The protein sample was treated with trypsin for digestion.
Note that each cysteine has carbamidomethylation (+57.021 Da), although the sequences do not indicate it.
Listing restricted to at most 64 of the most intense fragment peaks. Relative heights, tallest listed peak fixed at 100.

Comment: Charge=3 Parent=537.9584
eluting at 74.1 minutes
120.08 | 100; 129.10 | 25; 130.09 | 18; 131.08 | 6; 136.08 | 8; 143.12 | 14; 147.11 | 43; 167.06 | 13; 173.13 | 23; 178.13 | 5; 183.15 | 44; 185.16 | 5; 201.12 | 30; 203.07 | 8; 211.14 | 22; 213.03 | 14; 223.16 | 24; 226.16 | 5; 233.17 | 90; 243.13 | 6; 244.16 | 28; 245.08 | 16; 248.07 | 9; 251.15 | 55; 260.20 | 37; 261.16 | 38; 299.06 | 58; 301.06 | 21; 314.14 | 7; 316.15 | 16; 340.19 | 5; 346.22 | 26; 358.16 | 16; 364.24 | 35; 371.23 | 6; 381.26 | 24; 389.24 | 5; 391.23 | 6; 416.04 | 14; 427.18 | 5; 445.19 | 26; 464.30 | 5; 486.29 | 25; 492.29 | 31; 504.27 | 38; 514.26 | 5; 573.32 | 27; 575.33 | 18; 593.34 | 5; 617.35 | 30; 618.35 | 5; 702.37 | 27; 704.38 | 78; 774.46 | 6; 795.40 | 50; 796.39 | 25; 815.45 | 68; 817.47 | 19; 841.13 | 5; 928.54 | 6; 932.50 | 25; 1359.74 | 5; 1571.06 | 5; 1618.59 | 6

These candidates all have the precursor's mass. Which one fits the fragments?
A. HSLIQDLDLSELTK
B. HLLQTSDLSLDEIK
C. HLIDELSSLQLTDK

Select B (HLLQTSDLSLDEIK). Matched ions (b and y): 1 for A, 13 for B and 3 for C.

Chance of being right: 99%
Explained peaks: y1-18 129.10, y1-17 130.09, y1 147.11, a2 223.16, b2 251.15, y2 260.20, SDL internal 316.15, b3-18 346.22, LDE internal 358.16, b3 364.24, y3-18 371.23, y3 389.24, SLDE internal 445.19, a4 464.30, b4 492.29, y4 504.27, b5-18 575.33, b5 593.34, y5 617.35, y6 704.38, b7 795.40, y7 817.47, y8 932.50